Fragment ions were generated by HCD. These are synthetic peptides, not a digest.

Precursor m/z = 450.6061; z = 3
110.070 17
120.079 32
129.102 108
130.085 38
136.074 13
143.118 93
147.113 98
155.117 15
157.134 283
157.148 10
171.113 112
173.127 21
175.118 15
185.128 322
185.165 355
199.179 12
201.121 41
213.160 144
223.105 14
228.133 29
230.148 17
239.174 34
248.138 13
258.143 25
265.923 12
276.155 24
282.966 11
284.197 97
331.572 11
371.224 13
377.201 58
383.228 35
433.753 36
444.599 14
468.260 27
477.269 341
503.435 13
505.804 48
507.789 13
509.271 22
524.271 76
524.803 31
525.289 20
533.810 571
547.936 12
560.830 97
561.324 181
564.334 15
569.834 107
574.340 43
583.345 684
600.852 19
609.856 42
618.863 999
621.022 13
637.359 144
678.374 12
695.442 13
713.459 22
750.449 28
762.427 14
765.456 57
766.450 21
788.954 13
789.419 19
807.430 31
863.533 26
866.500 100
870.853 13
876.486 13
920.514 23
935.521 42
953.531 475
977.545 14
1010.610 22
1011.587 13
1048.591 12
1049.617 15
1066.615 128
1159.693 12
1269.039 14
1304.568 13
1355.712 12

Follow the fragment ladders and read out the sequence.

The neutral mass calculated from the precursor m/z 450.6061 and charge 3+ is 1348.796 Da.

y series, read from the C-terminus, starting from water plus a proton (19.018):
y1 147.113: +128.095 = K
y2 276.155: +129.042 = E
y3 377.201: +101.046 = T
y4 524.271: +147.070 = F
y5 637.359: +113.088 = L/I
y6 765.456: +128.097 = K
y7 866.500: +101.044 = T
y8 953.531: +87.031 = S
y9 1066.615: +113.084 = L/I
What remains between the final y ion and the whole peptide (MH+)? 283.19 = residues left unassigned

Beginning at a proton (1.007), read the b ions from the N-terminus:
b2 185.128: +184.121 = a gap that could be A + L/I
b3 284.197: +99.069 = V
b? 713.459: +429.262 = residues left unassigned

Result: [184.121]VLSTKLFTEK, incomplete where a mass is shown. Any L could be I.

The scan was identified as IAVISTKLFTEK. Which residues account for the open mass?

184.121: IA, 184.121 by calculation
The peptide's calculated mass is 1348.797 Da.

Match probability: 99%
Identified fragments: 147.113 y1, 276.155 y2, 377.201 y3, 524.271 y4, 637.359 y5, 765.456 y6, 383.228 y6 2+, 866.500 y7, 433.753 y7 2+, 953.531 y8, 477.269 y8 2+, 1066.615 y9, 533.810 y9 2+, 583.345 y10 2+, 618.863 y11 2+, 185.128 b2, 284.197 b3, 713.459 b7, 129.102 y1-H2O, 130.085 y1-NH3, 258.143 y2-H2O, 935.521 y8-H2O, 468.260 y8-H2O 2+, 524.803 y9-H2O 2+, 574.340 y10-H2O 2+, 609.856 y11-H2O 2+, 695.442 b7-H2O, 157.134 a2, 444.599 precursor-H2O 3+, 143.118 internal-AV-CO, 171.113 internal-AV, 173.127 internal-IS-CO, 185.165 internal-VI-CO, 201.121 internal-IS, 213.160 internal-VI, 230.148 internal-TK, 120.079 imm F